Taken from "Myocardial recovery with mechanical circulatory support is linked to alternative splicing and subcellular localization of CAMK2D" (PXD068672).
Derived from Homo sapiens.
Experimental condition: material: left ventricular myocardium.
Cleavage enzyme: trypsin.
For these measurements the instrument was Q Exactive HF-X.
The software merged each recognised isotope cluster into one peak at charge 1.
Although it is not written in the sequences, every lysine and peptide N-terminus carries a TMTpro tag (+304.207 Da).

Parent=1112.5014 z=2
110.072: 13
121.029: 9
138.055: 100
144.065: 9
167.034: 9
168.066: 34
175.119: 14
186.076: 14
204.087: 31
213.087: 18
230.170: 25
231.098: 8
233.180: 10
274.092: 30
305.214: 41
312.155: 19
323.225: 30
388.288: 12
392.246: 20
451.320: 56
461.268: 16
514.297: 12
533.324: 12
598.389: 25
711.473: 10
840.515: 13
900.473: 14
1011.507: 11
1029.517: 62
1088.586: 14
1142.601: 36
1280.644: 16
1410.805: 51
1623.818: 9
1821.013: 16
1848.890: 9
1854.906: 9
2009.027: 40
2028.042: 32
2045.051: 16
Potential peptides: {"SS(+79.97)LS(+79.97)GDEEDELFK": "98%"}
Elemental formula: C77[13C]14H146N16[15N]4O39P2 | Monoisotopic mass: 2222.9882 Da | Precursor error: +0.0 ppm | Intensity explained: 20% | Protein: FK506-binding protein 15 (FKBP15, Q5T1M5) | Residues: 1161-1173 | Measured neutral mass: 2222.988 Da
Fragment annotation:
ion	m/z
tag ion	305.214
b_1	392.246
y_1	451.320
b_2-H3PO4	461.268
y_2	598.389
y_3	711.473
y_4	840.515